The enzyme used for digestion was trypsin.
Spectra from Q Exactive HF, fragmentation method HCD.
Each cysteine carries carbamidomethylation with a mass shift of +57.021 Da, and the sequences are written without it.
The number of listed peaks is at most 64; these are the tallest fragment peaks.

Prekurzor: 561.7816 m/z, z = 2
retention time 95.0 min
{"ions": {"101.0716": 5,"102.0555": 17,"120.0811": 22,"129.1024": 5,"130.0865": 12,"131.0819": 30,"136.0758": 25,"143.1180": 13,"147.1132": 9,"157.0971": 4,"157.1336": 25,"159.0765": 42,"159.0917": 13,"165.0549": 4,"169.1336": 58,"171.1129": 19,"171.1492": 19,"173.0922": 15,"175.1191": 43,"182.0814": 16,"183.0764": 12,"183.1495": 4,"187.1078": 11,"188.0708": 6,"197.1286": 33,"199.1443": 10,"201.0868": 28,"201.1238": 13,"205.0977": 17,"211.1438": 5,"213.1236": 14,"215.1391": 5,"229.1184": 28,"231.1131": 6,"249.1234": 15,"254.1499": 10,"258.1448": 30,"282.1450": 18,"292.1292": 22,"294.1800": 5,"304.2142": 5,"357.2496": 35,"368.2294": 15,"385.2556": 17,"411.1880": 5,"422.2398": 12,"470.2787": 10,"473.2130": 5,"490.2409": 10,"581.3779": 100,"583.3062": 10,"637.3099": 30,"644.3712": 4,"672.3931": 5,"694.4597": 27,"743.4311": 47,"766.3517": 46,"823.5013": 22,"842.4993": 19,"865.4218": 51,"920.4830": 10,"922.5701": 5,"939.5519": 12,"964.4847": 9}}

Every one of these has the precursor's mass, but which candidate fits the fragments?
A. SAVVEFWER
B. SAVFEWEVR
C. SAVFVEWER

A. Tally of matched b and y ions: 8 for A, 5 for B and 6 for C.

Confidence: 99%
Fragment matches: {"y1": 175.1191, "y3": 490.2409, "y4": 637.3099, "y5": 766.3517, "y6": 865.4218, "y7": 964.4847, "b2": 159.0765, "b3": 258.1448, "y3-NH3": 473.2130, "a2": 131.0819, "immonium E": 102.0555, "immonium F": 120.0811, "immonium W": 159.0917}